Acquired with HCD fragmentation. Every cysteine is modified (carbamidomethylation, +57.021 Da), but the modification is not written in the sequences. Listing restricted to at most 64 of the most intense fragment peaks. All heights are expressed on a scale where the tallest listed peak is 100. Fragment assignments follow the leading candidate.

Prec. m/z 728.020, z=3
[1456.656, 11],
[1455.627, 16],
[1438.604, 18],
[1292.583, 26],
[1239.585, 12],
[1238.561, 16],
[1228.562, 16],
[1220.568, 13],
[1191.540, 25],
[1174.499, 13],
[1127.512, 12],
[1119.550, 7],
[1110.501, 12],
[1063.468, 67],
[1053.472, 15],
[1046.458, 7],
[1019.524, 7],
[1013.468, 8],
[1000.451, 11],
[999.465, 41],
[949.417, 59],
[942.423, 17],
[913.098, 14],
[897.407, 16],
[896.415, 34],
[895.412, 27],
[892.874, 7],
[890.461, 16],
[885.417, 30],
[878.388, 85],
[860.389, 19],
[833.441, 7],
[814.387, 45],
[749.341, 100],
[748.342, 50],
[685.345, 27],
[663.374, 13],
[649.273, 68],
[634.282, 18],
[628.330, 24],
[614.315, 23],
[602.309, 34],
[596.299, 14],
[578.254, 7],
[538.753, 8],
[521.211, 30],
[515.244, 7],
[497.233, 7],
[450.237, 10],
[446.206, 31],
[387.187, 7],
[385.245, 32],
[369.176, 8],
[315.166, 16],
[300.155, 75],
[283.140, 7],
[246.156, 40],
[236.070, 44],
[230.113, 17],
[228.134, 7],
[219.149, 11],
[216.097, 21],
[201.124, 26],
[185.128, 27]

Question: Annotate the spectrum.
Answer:
185.128	b(2)
201.124	int. IS
216.097	int. SQ
228.134	int. QV
230.113	int. TQ
236.070	y(2)
300.155	b(3)
315.166	int. SQV
387.187	int. ADIS
446.206	y(4)
602.309	y(5)
628.330	b(6)
685.345	y(6)-CH4SO
749.341	y(6)
814.387	y(7)-CH4SO
878.388	y(7)
890.461	b(8)
949.417	y(8)
999.465	y(17)^2
1063.468	y(9)
1174.499	y(10)-NH3
1191.540	y(10)
1292.583	y(11)
1438.604	y(12)-NH3
1455.627	y(12)

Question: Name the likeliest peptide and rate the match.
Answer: IADISQVYTQNAEM(+15.99)RPLGC
Confidence: highly likely, 95%

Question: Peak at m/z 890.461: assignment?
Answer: The peak at m/z 890.461 comes from b(8), that is, the first 8 residues (IADISQVY), charge 1+.

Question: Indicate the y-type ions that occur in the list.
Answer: y2, y4, y5, y6, y7, y8, y9, y10, y11, y12 and y17.